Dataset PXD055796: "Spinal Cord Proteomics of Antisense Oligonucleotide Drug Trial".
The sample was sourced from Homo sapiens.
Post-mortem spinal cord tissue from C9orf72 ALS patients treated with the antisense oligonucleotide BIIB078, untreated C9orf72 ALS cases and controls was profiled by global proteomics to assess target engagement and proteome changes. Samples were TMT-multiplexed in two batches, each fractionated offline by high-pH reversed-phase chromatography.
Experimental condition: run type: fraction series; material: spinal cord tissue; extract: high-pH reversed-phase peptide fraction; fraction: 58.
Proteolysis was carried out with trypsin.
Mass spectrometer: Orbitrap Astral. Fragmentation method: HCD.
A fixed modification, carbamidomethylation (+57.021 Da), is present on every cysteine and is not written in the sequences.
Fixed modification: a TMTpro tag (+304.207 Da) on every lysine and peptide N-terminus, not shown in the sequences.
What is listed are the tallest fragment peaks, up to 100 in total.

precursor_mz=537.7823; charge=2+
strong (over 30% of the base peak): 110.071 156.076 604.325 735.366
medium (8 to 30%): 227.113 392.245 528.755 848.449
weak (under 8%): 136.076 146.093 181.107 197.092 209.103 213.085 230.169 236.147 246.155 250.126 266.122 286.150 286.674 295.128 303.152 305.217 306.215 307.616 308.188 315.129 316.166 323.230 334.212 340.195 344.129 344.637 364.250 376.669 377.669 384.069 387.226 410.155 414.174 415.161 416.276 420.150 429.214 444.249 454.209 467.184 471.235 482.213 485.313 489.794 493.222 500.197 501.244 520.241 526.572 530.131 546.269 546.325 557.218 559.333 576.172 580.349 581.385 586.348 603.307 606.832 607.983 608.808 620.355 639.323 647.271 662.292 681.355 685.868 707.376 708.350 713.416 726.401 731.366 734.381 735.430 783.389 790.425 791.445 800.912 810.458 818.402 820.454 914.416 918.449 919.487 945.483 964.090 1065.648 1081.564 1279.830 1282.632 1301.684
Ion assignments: 110.07 immonium H | 156.08 y1 | 209.10 y2-H2O | 213.09 int PD | 227.11 y2 | 316.17 int MLA | 340.20 y3 | 344.13 int PDM | 364.25 a1 | 392.25 b1 | 471.24 y4 | 604.33 b3 | 735.37 b4 | 820.45 a5 | 848.45 b5 | 919.49 b6
Best match: SPDMLAH (very likely, 90%)
PTMs: only the fixed ones
Precursor mass error: +0.0 ppm
Backbone bonds with an ion: 5 of 6
Protein match: AP-1 complex subunit gamma-1 (AP1G1, O43747)
Residues: 205-211
Residues the ladder does not order: P2-D3